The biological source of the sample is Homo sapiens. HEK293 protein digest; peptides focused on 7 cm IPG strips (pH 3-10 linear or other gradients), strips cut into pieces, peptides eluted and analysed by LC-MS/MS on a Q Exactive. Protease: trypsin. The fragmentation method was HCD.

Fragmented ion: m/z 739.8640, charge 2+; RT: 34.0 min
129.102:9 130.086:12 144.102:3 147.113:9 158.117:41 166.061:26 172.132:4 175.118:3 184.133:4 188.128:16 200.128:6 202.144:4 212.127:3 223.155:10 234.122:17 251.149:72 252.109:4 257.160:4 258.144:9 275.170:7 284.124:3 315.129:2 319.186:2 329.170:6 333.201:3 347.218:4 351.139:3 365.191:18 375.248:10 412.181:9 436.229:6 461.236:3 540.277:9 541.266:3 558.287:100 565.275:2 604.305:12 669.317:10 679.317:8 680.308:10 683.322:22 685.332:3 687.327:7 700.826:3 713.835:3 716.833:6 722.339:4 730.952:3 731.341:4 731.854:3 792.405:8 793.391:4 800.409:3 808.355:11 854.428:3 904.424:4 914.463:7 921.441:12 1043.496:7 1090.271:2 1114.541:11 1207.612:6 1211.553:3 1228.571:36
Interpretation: IHNAENIQ[Deamidated]PGEQK
Estimated confidence: 99%
Monoisotopic mass: 1477.7161 Da; Mass error: -1.8 ppm; Share of listed intensity explained: 66%; Precursor neutral mass: 1477.713 Da; Order not shown by the fragments: G10-E11
Peak labels: y1-H2O 129.102, y1-NH3 130.086, y1 147.113, a2 223.155, b2 251.149, int(HN) 252.109, y2-H2O 257.160, y2-NH3 258.144, y2 275.170, int(Q[Deamidated]PG) 284.124, int(NAE) 315.129, b3 365.191, int(PGEQ) 412.181, b4 436.229, y4 461.236, y5-H2O 540.277, y5-NH3 541.266, y5 558.287, b5 565.275, y6-H2O 669.317, b6 679.317, y12²⁺ 683.322, y6 687.327, prec-NH3²⁺ 731.341, b7 792.405, y7 800.409, b8-NH3 904.424, y8 914.463, b8 921.441, y9 1043.496, y10 1114.541, y11-NH3 1211.553, y11 1228.571